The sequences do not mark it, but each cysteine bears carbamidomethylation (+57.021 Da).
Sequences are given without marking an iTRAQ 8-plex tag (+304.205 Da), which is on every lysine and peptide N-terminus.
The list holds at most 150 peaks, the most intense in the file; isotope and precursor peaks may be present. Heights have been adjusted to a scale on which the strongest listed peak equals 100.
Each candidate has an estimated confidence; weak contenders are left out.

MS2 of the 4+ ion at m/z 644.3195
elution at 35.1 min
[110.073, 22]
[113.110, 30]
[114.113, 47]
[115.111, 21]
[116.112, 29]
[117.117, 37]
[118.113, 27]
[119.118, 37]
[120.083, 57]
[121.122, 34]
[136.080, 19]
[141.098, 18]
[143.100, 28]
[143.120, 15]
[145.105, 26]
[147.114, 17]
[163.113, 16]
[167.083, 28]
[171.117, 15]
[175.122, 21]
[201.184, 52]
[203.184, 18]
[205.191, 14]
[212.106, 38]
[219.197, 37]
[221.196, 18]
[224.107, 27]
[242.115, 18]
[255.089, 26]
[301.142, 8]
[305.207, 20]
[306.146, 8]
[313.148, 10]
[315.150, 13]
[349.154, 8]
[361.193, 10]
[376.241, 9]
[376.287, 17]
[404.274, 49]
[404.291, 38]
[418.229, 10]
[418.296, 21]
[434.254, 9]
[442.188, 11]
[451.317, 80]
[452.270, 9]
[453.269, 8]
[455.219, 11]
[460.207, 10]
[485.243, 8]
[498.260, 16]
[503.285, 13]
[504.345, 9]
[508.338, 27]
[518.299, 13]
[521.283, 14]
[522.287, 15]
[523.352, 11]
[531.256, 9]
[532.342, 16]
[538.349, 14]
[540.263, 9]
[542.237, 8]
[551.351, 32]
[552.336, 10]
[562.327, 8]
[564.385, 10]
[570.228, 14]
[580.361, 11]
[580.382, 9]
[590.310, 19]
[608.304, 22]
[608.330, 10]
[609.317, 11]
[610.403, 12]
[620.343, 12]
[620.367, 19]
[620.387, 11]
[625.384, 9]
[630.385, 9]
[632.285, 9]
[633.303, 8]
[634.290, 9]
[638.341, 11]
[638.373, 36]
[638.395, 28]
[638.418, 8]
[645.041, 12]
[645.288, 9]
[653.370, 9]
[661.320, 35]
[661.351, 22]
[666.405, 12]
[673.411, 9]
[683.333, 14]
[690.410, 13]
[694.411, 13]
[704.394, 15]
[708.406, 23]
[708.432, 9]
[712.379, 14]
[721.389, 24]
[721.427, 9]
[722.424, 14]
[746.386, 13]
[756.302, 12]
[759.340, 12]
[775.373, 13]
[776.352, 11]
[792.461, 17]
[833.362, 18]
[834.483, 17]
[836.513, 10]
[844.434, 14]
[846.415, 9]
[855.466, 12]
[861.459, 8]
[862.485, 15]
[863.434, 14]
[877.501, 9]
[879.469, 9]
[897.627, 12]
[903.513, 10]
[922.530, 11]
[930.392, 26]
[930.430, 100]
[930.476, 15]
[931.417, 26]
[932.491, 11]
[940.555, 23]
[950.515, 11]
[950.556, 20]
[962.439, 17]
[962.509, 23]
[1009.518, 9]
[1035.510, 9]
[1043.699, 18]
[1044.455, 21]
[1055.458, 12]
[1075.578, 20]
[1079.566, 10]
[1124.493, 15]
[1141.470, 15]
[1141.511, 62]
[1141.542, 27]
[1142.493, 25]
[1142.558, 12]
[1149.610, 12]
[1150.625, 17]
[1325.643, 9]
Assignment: VFSPGSAEAVALPNPGDYHWR
Estimated probability: 0.99
Mods: only the fixed ones
Precursor mass error: -18.7 ppm
Observed mass: 2573.249 Da
Marked peaks:
Imm-H: 110.073
reporter ion: 113.110
reporter ion: 114.113
reporter ion: 115.111
reporter ion: 116.112
reporter ion: 117.117
reporter ion: 118.113
reporter ion: 119.118
reporter ion: 121.122
y_1: 175.122
SPG internal: 242.115
PGSA internal: 313.148
y_2: 361.193
a_1: 376.287
b_1: 404.274
y_3: 498.260
a_2: 523.352
b_2: 551.351
PGDYH internal: 570.228
b_3-H2O: 620.367
b_3: 638.373
y_4: 661.320
y_5: 776.352
b_5: 792.461
y_6: 833.362
a_7: 922.530
y_7: 930.430
b_7: 950.515
y_8: 1044.455
b_8: 1079.566
y_9-NH3: 1124.493
y_9: 1141.511
b_9: 1150.625
y_11: 1325.643

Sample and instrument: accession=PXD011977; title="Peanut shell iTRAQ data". The origin of the sample is Arachis hypogaea. Sample details: run type: fraction series; material: shell; extract: high-pH reversed-phase peptide fraction; itraq channels: mixed treatment conditions. Proteolysis: trypsin. What were the spectra measured on? TripleTOF 5600.